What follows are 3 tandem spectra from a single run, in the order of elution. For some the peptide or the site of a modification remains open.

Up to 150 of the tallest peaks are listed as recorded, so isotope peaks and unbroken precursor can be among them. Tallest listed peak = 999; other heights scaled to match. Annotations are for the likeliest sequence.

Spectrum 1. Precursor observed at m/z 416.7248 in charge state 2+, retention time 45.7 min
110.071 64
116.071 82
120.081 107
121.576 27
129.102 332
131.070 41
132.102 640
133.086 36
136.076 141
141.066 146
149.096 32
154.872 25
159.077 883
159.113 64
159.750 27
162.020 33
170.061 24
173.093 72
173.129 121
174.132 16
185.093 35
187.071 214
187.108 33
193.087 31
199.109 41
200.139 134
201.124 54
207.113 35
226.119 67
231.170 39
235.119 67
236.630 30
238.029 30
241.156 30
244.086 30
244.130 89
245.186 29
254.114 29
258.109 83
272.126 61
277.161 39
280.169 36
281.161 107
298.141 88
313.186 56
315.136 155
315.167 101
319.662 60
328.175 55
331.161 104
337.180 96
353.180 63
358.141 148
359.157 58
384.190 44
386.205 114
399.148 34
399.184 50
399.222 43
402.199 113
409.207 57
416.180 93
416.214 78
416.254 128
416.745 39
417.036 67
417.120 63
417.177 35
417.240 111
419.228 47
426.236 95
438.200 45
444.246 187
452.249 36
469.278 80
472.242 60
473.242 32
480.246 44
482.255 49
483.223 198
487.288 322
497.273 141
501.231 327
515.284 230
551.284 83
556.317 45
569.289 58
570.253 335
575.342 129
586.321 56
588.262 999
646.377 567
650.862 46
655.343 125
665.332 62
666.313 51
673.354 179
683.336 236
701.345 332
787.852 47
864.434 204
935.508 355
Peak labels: y1 +L (132.102); y2 +I (245.186); y5 +KDS (575.342); y6 +A (646.377); b2 +DA (187.071); b3 +A (258.109); b4 +K (386.205); b5 +D (501.231); b6 +S (588.262); b7 +I (701.345); b4-NH3(2+) (185.093); b5-H2O (483.223); b6-H2O (570.253); b7-H2O (683.336); a2 (159.077); a7 (673.354); internal SI-CO (173.129); internal AK (200.139); internal SI (201.124); internal KD (244.130); internal AKD (315.167); internal KDS (331.161); internal AKDS (402.199); internal KDSI (444.246); internal SI-CO iso1 (174.132)
Shortlist:
1. DAAKDSIL	probable, 90%
Modified residues: none
Backbone bonds with an ion: 6 of 7
Residues whose order the peaks leave open: D1-A2

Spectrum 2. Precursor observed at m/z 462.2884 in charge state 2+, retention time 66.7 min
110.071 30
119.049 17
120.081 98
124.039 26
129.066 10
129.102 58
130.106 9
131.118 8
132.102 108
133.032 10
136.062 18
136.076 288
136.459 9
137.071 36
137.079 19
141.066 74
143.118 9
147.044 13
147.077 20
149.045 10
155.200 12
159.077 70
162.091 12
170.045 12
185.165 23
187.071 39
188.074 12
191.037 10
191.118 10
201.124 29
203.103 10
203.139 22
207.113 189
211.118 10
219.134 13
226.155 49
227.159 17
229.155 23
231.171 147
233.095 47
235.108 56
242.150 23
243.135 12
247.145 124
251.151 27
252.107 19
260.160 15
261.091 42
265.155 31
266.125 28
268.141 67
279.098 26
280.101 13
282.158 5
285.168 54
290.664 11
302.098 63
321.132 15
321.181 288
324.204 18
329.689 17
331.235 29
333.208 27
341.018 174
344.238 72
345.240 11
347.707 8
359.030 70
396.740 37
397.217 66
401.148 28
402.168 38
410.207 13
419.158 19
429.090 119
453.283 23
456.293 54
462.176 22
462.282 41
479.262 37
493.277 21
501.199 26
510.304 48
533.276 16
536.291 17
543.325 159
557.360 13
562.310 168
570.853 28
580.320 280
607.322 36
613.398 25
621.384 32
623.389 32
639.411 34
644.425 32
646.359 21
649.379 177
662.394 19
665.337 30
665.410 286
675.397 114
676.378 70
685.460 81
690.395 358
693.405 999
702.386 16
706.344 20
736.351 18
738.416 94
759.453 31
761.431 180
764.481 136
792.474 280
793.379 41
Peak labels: y1 +L (132.102); y2 +V (231.171); y6 (639.411); b2 +QR (285.168); b5 +PPT (580.320); b5(2+) (290.664); b6 +I (693.405); b7 +V (792.474); b7(2+) (396.740); b2-NH3 (268.141); b5-H2O (562.310); b6-H2O (675.397); b6-NH3 (676.378); a6 (665.410); a7 (764.481); precursor-H2O(2+) (453.283)
Shortlist:
1. QRPPTIVL	likely, 75%
2. anything else	unlikely, 25%

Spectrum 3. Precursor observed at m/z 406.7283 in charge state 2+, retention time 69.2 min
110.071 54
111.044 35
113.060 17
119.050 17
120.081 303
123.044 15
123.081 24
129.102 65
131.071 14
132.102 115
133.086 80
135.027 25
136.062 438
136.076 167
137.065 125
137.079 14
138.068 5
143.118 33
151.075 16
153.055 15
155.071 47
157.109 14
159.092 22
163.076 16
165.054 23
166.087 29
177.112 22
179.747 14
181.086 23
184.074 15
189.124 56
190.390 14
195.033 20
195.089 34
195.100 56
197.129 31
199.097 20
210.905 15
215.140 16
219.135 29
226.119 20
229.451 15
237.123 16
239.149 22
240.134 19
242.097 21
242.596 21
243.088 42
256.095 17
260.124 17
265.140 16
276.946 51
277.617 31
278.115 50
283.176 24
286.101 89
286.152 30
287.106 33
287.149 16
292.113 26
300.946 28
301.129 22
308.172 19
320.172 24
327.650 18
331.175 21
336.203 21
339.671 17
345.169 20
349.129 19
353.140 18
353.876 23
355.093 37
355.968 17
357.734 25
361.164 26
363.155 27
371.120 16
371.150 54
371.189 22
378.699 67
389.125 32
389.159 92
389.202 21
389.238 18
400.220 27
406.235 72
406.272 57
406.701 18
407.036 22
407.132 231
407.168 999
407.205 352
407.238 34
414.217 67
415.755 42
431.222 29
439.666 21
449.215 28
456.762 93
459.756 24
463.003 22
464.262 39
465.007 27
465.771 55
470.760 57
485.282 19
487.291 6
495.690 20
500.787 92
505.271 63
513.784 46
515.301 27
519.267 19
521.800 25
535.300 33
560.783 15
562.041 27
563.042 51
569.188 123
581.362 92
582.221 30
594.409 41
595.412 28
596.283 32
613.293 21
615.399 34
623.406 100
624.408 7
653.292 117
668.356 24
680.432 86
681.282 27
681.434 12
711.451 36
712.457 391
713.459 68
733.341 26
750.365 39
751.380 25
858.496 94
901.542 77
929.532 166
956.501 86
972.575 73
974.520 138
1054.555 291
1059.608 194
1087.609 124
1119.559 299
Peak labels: nothing assigned
Shortlist: not identified

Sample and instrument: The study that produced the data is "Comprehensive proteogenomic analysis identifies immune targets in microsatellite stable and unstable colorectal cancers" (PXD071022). Organism(s): Homo sapiens. Recorded for this sample: material: primary tumor tissue (large intestine); clinical group: colorectal adenocarcinoma; extract: HLA class I peptides (W6/32 immunoprecipitation). There was no protease digestion in this experiment. The mass spectrometer used for acquisition was Orbitrap Ascend.